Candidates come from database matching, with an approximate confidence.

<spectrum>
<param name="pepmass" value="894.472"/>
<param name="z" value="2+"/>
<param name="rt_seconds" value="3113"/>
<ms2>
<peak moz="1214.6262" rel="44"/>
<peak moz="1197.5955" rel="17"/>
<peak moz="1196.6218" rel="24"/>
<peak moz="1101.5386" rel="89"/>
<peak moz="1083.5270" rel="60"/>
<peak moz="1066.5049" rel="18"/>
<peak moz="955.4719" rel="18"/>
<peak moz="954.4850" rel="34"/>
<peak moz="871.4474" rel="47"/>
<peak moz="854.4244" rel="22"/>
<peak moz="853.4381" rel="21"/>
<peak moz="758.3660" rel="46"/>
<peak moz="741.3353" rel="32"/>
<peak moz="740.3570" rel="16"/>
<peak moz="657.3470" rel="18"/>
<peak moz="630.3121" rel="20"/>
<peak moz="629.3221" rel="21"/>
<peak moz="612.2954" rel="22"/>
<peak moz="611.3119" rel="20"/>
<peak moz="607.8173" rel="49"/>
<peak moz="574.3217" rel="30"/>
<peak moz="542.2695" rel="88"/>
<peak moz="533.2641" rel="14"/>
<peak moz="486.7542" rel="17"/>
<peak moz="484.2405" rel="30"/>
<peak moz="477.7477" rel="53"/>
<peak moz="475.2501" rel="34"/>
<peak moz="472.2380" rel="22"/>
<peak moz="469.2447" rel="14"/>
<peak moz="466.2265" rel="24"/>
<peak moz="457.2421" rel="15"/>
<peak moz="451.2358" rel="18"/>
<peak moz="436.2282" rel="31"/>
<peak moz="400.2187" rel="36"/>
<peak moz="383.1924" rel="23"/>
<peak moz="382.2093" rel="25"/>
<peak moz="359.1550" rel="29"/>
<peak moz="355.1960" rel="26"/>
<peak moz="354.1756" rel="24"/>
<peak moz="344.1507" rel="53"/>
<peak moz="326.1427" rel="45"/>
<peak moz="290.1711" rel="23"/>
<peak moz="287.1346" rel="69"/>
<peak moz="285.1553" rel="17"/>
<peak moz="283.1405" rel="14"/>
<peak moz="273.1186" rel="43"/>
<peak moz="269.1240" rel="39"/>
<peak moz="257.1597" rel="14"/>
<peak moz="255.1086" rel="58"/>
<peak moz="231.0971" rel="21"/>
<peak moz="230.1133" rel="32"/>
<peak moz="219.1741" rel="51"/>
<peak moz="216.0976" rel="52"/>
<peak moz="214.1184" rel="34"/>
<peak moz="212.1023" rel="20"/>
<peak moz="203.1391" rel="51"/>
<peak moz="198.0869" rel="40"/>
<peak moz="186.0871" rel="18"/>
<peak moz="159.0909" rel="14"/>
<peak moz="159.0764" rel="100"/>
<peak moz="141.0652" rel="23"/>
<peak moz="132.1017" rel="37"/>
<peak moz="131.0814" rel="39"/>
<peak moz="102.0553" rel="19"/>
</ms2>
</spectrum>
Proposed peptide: QSAITQEITEIVGGASAL (very strong, 99%)
Modified residues: none; Molecular formula: C76H130N20O29; Matched intensity: 69%; Cleavages seen: 12 of 17; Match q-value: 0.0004; Precursor neutral mass: 1786.929 Da; Stretches of unproven order: Q1-S2, T5-Q6, T9-E10, G13-A15
Fragment assignments:
| m/z | ion |
|---|---|
| 132.1017 | y1 +L |
| 203.1391 | y2 +A |
| 290.1711 | y3 +S |
| 475.2501 | y6 +GGA |
| 574.3217 | y7 +V |
| 216.0976 | b2 +QS |
| 287.1346 | b3 +A |
| 400.2187 | b4 +I |
| 629.3221 | b6 +TQ |
| 758.3660 | b7 +E |
| 871.4474 | b8 +I |
| 1101.5386 | b10 +TE |
| 1214.6262 | b11 +I |
| 457.2421 | y6-H2O |
| 198.0869 | b2-H2O |
| 269.1240 | b3-H2O |
| 382.2093 | b4-H2O |
| 383.1924 | b4-NH3 |
| 484.2405 | b5-NH3 |
| 611.3119 | b6-H2O |
| 612.2954 | b6-NH3 |
| 740.3570 | b7-H2O |
| 741.3353 | b7-NH3 |
| 853.4381 | b8-H2O |
| 854.4244 | b8-NH3 |
| 954.4850 | b9-H2O |
| 955.4719 | b9-NH3 |
| 1083.5270 | b10-H2O |
| 1196.6218 | b11-H2O |
| 1197.5955 | b11-NH3 |
| 131.0814 | int. SA-CO |
| 141.0652 | int. SA-H2O |
| 159.0764 | int. SA |
| 186.0871 | int. GGA |
| 212.1023 | int. TQ-H2O |
| 214.1184 | int. VGG |
| 230.1133 | int. TQ |
| 231.0971 | int. TE |
| 273.1186 | int. GGAS |
| 285.1553 | int. VGGA |
| 359.1550 | int. TQE |
| 472.2380 | int. ITQE |
| 102.0553 | Imm-E |

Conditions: Protein digestion was performed with trypsin. The instrument was Q Exactive HF, and the fragmentation method was HCD.